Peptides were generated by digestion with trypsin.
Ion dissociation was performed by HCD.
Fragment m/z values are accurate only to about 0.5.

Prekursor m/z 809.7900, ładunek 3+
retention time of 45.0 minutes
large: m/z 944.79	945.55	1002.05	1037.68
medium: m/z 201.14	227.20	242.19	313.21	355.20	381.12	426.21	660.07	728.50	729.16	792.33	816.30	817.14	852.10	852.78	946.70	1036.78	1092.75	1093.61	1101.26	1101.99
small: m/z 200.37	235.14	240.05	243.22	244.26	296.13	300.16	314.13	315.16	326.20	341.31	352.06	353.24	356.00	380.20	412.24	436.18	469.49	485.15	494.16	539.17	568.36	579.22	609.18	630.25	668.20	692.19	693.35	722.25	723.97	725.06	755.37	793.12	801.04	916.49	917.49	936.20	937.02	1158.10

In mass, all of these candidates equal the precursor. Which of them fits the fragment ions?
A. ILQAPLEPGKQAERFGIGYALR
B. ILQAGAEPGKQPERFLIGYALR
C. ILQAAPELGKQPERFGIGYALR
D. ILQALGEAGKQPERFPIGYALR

D.

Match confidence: 0.99
Marked peaks:
* 579.22 = y5
* 1092.75 = y9
* 660.07 = y11++
* 723.97 = y12++
* 816.30 = y14++
* 852.10 = y15++
* 1101.26 = y20++
* 1158.10 = y21++
* 227.20 = b2
* 355.20 = b3
* 426.21 = b4
* 341.31 = y3-H2O
* 692.19 = y6 or y19+++
* 944.79 = y17++ or b18-H2O++
* 1093.61 = y9 13C